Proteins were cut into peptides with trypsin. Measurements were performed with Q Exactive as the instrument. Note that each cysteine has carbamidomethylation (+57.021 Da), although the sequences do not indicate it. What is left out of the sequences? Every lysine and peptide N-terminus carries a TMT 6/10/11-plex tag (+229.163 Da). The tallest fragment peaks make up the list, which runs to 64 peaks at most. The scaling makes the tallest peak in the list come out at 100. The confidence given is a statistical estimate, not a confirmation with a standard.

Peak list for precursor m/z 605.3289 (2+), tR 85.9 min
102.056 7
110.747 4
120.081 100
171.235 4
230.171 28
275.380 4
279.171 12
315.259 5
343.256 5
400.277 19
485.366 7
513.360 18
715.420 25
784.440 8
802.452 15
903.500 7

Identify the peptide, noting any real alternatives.
LGISDSEFL, very high

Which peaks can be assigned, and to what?
102.056 E immonium; 120.081 F immonium; 230.171 intact tag; 279.171 y2; 315.259 a1; 343.256 b1; 400.277 b2; 485.366 a3; 513.360 b3; 715.420 b5; 784.440 b6-18; 802.452 b6

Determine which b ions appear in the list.
b1, b2, b3, b5 and b6.

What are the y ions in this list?
y2.

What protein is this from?
Fibrinogen alpha chain (fga, B8A5L6), residues 323 to 331.